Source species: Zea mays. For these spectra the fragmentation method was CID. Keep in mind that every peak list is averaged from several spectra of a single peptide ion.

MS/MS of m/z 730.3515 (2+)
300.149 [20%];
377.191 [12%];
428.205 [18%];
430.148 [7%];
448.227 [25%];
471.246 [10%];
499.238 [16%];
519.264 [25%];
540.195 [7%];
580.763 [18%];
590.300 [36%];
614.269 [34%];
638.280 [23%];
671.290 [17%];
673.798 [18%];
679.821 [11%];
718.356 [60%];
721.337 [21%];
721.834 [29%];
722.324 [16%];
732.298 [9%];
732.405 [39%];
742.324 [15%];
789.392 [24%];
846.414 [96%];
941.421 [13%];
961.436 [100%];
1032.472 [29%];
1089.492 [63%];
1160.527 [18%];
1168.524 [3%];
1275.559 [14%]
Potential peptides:
* LADAGADGAQAAAAMR (confident, 99%)
Chemical formula: C58H98N20O22S | Matched intensity: 91% | Order not shown by the fragments: A14-R16
Peak annotations:
b3 300.149
y3 377.191
b5 428.205
y4 448.227
a6 471.246
b6 499.238
y5 519.264
y13++ 580.763
y6 590.300
b7 614.269
y14++ 638.280
b8 671.290
y15++ 673.798
y7 718.356
prec-H2O++ 721.337
prec-NH3++ 721.834
prec-NH3++ 13C 722.324
b9 742.324
y8 789.392
y9 846.414
b11 941.421
y10 961.436
y11 1032.472
y12 1089.492
y13 1160.527
y14 1275.559